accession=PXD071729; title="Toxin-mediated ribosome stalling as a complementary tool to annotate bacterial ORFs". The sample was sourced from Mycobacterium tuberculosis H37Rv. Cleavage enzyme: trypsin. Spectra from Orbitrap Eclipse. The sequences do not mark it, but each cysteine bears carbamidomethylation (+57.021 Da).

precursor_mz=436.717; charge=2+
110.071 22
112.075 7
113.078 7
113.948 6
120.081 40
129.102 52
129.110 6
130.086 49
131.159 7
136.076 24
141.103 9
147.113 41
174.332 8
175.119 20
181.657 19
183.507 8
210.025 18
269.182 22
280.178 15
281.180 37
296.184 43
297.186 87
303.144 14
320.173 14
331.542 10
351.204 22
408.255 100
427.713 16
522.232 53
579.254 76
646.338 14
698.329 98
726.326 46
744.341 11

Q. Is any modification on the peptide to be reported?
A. The answer is no.

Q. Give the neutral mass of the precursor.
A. That works out to 871.419 Da: (m/z − 1.00728) × 2.

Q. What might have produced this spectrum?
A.
1. YRSDGFK (98%)

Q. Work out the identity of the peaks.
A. immonium F (120.081), y1-H2O (129.102), y1-NH3 (130.086), immonium Y (136.076), y1 (147.113), b2-NH3 (303.144), b2 (320.173), y3 (351.204), p-H2O 2+ (427.713), b4 (522.232), b5 (579.254), a6 (698.329), b6 (726.326)

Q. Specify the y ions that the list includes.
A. y1 and y3.

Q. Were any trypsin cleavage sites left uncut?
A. Missed after R2; count 1.

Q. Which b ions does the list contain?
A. b2, b4, b5 and b6.